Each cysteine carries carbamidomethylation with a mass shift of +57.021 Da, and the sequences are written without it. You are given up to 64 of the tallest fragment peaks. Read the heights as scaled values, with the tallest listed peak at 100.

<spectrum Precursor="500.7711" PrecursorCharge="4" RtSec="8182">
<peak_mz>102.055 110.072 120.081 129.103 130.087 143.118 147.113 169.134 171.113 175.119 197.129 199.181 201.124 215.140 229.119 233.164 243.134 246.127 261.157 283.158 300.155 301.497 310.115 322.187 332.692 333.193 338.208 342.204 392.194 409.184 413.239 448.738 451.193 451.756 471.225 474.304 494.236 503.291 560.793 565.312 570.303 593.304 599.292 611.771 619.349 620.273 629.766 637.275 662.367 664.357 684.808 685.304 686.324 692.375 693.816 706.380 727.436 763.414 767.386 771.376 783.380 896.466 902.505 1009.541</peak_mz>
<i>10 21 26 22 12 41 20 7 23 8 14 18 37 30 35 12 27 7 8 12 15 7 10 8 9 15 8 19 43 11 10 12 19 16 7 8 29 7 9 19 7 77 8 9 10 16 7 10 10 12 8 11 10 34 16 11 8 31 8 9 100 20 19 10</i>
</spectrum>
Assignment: AIHGDVVAVELLPSHEWK
Confidence: high, 99%
Formula: C92H142N24O26; Calculated monoisotopic mass: 1999.0527 Da; Error: +1.3 ppm; Matched intensity: 71%; Bonds covered: 12 of 17; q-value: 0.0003; Source protein: DIS3-like exonuclease 1 (DIS3L, A0A8V0Z3V0); Location: 285-302; Precursor neutral mass: 1999.055 Da
Fragment ions:
102.055 → Imm-E
110.072 → Imm-H
129.103 → y1-H2O
130.087 → y1-NH3
143.118 → VA-CO internal
147.113 → y1
171.113 → VA internal
201.124 → VE-CO internal
215.140 → EL-CO internal
229.119 → VE internal
243.134 → EL internal
300.155 → y4++
310.115 → HGD internal
322.187 → b3
333.193 → y2
342.204 → VEL internal
392.194 → y6++
409.184 → HGDV internal
413.239 → AVEL internal
448.738 → y7++
451.193 → PSHE internal
494.236 → b5
560.793 → y9-H2O++
565.312 → a6
593.304 → b6
599.292 → y4
637.275 → PSHEW internal
686.324 → y5
692.375 → b7
763.414 → b8
783.380 → y6
896.466 → y7
1009.541 → y8

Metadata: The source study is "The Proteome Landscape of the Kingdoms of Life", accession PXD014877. Conditions of this sample: organism: Gallus gallus; fraction: high-pH fraction 7. The peptides result from digestion with trypsin. Spectra from Q Exactive, fragmentation method HCD.